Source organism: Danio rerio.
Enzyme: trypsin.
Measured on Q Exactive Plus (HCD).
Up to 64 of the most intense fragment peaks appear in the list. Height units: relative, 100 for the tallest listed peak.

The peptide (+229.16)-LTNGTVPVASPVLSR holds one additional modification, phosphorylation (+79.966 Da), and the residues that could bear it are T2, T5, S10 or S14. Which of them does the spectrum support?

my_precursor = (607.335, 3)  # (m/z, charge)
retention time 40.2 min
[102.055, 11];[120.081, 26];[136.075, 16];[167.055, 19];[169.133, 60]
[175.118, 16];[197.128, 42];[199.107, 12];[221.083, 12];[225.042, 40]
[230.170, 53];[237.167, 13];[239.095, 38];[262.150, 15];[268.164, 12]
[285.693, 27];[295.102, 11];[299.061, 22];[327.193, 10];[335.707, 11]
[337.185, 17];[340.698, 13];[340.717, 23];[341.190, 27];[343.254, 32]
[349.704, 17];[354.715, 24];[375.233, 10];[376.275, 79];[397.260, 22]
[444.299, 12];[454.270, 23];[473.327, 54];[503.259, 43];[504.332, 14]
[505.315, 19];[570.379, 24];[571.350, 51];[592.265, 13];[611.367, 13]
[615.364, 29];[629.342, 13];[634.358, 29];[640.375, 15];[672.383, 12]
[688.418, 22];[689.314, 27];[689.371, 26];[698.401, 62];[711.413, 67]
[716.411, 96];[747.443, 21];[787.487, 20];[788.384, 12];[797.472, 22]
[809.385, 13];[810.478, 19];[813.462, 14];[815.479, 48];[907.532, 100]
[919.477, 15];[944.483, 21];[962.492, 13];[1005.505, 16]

Site assignment: S10 ((+229.16)-LTNGTVPVAS(+79.97)PVLSR). When tested against y2 at 262.150, y3 at 375.233 and y5 at 571.350, the placement at S10 holds and the placement at S14 does not. On the basis of y9^2 at 503.259, b5 at 716.411 and b6 at 815.479, the site that fits is S10, not T5. Looking at y9^2 at 503.259, b5 at 716.411 and b6 at 815.479, the match is with S10, not with T2.

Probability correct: 0.99
Assigned peaks:
* 175.118 = y1
* 262.150 = y2
* 375.233 = y3
* 571.350 = y5
* 809.385 = y7
* 1005.505 = y9
* 503.259 = y9^2
* 343.254 = b1
* 444.299 = b2
* 615.364 = b4
* 716.411 = b5
* 815.479 = b6
* 640.375 = y6-H3PO4
* 711.413 = y7-H3PO4
* 810.478 = y8-H3PO4
* 907.532 = y9-H3PO4
* 454.270 = y9-H3PO4^2
* 698.401 = b5-H2O
* 797.472 = b6-H2O
* 688.418 = a5
* 787.487 = a6
* 169.133 = int(VP-CO)
* 197.128 = int(VP)
* 268.164 = int(PVA)
* 230.170 = tag ion